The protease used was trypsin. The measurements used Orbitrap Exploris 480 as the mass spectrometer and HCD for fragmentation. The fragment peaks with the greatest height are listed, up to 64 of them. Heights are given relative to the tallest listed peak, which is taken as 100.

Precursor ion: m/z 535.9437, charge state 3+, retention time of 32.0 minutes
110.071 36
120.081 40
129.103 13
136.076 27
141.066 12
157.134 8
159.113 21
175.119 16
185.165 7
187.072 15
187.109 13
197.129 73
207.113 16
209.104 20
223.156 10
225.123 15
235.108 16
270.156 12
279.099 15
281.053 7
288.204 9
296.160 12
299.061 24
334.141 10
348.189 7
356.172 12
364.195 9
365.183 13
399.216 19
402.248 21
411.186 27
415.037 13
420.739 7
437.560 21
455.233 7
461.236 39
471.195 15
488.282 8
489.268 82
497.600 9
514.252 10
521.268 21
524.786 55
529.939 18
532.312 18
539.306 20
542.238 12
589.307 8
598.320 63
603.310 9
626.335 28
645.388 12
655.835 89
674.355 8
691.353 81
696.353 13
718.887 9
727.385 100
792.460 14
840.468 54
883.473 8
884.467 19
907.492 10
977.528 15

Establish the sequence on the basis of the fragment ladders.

The precursor sits at m/z 535.9437 with charge 3+, so the neutral mass is 1604.809 Da.

Beginning at water plus a proton (19.018), read the y ions from the C-terminus:
y1 175.119: +156.101 = R
y2 288.204: +113.085 = L/I
y3 402.248: +114.044 = N
y4 539.306: +137.058 = H
y5 626.335: +87.029 = S
y6 727.385: +101.050 = T
y7 840.468: +113.083 = L/I
y8 977.528: +137.060 = H
Going from the last y ion to the whole peptide (MH+): 628.29 = a gap, not read here

For the b series, read from the N-terminus and start from a proton (1.007):
b ion 225.123: +224.116 = a gap, not read here
b ion 296.160: +71.037 = A
b ion 411.186: +115.026 = D

Between the cleavages of b 411.186 and y 977.528, by the precursor mass: 218.11 = a gap consistent with A + F

From these steps alone: <gap 224.116>AD<gap 218.11>HLTSHNLR. Each L may be isoleucine.

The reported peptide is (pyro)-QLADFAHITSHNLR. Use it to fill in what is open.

224.116 Da is (pyro)-QL, whose residues add up to 224.116.
218.11 Da is FA, whose residues add up to 218.106.
Total: 1604.806 Da calculated, 1604.809 Da from the precursor.

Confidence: very strong, 99%
Identified fragments: 110.071 [immonium H] | 120.081 [immonium F] | 175.119 [y1] | 187.072 [int. AD] | 197.129 [a2] | 207.113 [b2-H2O] | 209.104 [int. AH] | 225.123 [b2] | 270.156 [y4++] | 288.204 [y2] | 296.160 [b3] | 334.141 [int. ADF] | 356.172 [int. FAH] | 364.195 [y6++] | 402.248 [y3] | 411.186 [b4] | 420.739 [y7++] | 437.560 [y11+++] | 461.236 [y12+++] | 471.195 [int. DFAH] | 489.268 [y8++] | 524.786 [y9++] | 529.939 [precursor-H2O+++] | 539.306 [y4] | 598.320 [y10++] | 626.335 [y5] | 655.835 [y11++] | 691.353 [y12++] | 727.385 [y6] | 840.468 [y7] | 977.528 [y8]